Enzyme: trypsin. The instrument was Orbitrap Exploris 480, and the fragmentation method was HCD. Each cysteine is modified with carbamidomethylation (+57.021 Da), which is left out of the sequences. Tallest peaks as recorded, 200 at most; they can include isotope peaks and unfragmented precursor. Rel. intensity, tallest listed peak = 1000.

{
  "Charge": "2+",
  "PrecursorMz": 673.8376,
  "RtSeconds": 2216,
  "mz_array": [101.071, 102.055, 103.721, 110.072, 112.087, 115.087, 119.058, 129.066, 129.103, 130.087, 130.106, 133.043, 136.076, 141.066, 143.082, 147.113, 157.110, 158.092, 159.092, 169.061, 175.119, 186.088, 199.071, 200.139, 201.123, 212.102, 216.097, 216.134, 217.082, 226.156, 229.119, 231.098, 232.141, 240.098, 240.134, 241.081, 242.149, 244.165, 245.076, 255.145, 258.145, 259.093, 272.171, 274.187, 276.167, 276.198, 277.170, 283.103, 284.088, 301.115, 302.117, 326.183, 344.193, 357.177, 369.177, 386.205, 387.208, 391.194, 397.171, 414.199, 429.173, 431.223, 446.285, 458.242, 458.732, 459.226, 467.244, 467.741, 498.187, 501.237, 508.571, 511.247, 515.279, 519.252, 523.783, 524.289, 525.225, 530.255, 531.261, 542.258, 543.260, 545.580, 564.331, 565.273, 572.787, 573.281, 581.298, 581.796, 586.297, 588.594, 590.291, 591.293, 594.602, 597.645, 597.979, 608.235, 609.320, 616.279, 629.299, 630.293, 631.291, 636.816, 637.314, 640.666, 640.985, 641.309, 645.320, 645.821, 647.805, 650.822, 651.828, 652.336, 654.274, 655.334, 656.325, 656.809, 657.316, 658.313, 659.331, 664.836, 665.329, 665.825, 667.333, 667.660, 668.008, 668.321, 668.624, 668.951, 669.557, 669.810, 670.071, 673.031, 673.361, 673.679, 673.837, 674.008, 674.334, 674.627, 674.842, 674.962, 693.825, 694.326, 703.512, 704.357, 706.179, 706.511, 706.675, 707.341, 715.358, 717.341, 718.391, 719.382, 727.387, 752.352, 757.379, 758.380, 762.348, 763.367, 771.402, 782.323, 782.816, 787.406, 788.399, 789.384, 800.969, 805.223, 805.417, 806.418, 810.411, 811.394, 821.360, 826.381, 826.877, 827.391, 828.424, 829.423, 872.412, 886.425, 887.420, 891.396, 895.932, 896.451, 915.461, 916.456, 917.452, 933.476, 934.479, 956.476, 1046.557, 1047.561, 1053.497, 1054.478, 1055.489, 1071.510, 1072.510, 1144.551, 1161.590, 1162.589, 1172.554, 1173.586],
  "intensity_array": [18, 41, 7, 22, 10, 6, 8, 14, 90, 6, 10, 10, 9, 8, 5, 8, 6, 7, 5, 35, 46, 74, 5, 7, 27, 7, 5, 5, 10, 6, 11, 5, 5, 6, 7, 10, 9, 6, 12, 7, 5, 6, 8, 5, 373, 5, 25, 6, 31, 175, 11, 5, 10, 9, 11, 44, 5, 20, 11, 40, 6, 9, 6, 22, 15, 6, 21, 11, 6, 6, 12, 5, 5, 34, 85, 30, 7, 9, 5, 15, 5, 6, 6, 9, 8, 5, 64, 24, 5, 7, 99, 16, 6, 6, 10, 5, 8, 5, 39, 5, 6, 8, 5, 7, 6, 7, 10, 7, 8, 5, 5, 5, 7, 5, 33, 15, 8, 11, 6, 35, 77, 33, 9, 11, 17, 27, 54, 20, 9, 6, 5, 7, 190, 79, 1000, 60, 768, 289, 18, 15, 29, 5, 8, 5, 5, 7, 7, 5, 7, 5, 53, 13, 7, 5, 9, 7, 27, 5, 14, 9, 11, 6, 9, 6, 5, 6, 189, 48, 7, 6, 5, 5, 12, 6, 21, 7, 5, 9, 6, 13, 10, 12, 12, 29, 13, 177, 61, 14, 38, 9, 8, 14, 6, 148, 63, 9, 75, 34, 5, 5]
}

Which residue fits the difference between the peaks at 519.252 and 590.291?
Between the peaks lies a gap of 71.039, matching alanine (A), for which the residue mass is 71.037.

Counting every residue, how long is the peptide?
A total of 12 residues.

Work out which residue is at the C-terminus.
Arginine (R)

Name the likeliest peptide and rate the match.
GQDIQSKAQDTR (confidence 99%)

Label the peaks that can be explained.
immonium Q = 101.07, immonium R-NH3 = 112.09, y1-H2O = 157.11, a2 = 158.09, b2-NH3 = 169.06, y1 = 175.12, b2 = 186.09, int(DT-H2O) = 199.07, int(KA) = 200.14, int(DI-CO) = 201.12, int(QS) = 216.10, int(SK) = 216.13, int(DT) = 217.08, int(DI) = 229.12, int(IQ) = 242.15, y2 = 276.17, y2 isotope = 277.17, b3-H2O = 283.10, b3-NH3 = 284.09, b3 = 301.12, b3 isotope = 302.12, int(QSK-H2O) = 326.18, int(QSK) = 344.19, int(QDI) = 357.18, a4 = 386.21, a4 isotope = 387.21, y3 = 391.19, b4-NH3 = 397.17, b4 = 414.20, y8-H2O^2+ = 458.24, y8-NH3^2+ = 458.73, y8^2+ = 467.24, y4 = 519.25, y9^2+ = 523.78, y9^2+ isotope = 524.29, b5 = 542.26, b5 isotope = 543.26, y10-NH3^2+ = 572.79, y10^2+ = 581.30, y10^2+ isotope = 581.80, y5 = 590.29, y5 isotope = 591.29, y11-NH3^2+ = 636.82, y11-NH3^2+ isotope = 637.31, prec-H2O^2+ = 664.84, prec-NH3^2+ = 665.33, prec-NH3^2+ isotope = 665.83, prec^2+ = 673.84, prec^2+ isotope = 674.33, y6 = 718.39, b7 = 757.38, b7 isotope = 758.38, y7-H2O = 787.41, y7-NH3 = 788.40, y7 = 805.42, y7 isotope = 806.42, b8-H2O = 810.41, b8-NH3 = 811.39, b8 = 828.42, b8 isotope = 829.42, y8-H2O = 915.46, y8-NH3 = 916.46, y8-NH3 isotope = 917.45, y8 = 933.48, y8 isotope = 934.48, b9 = 956.48, y9 = 1046.56, y9 isotope = 1047.56, b10-H2O = 1053.50, b10-NH3 = 1054.48, b10-NH3 isotope = 1055.49, b10 = 1071.51, b10 isotope = 1072.51, y10-NH3 = 1144.55, y10 = 1161.59, y10 isotope = 1162.59, b11 = 1172.55

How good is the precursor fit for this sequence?
Using the theoretical m/z of 673.8366, one obtains an error of +1.5 ppm.

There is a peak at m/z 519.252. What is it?
m/z 519.252, ion y4, the last 4 residues (QDTR), charge 1+.

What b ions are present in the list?
b2, b3, b4, b5, b7, b8, b9, b10 and b11.